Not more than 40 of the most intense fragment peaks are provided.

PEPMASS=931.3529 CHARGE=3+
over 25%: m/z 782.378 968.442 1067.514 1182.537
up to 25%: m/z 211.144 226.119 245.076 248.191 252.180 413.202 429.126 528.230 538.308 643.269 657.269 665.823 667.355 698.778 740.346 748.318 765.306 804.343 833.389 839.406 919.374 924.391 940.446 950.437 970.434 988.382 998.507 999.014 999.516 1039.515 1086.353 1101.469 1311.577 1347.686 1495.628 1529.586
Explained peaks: 245.076 internal ED, 413.202 y3, 528.230 y4, 538.308 b4, 657.269 y5, 667.355 b5, 740.346 y6-CH4SO, 748.318 b13-H3PO4++, 782.378 b6, 804.343 y6, 839.406 b7, 919.374 y7, 940.446 a8, 950.437 b8-H2O, 968.442 b8, 988.382 y8-H3PO4, 1039.515 a9, 1067.514 b9, 1086.353 y8, 1101.469 y9-H3PO4, 1182.537 b10, 1311.577 b11, 1495.628 b13-H3PO4
Potential peptides:
#1 R[Label:13C(6)]EFVEDGEVDES[Phospho]DIS[Phospho]DFEDM[Oxidation]DK[Label:2H(4)] (99%)
Mods: a heavy SILAC label on R1, phosphorylation on S12, phosphorylation on S15, oxidation on M20 and a SILAC label on K22; Backbone bonds with an ion: 14 of 21; Source protein: Protein MAK16 homolog (MAK16, Q9BXY0); Location: 218-239; Protein's organism: Homo sapiens

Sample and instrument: Biological source: Homo sapiens. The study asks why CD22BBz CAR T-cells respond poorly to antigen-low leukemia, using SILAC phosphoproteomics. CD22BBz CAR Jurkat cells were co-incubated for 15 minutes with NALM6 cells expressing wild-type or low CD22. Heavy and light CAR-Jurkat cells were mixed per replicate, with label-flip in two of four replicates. For digestion, trypsin was used. Acquisition: HCD on Q Exactive HF-X.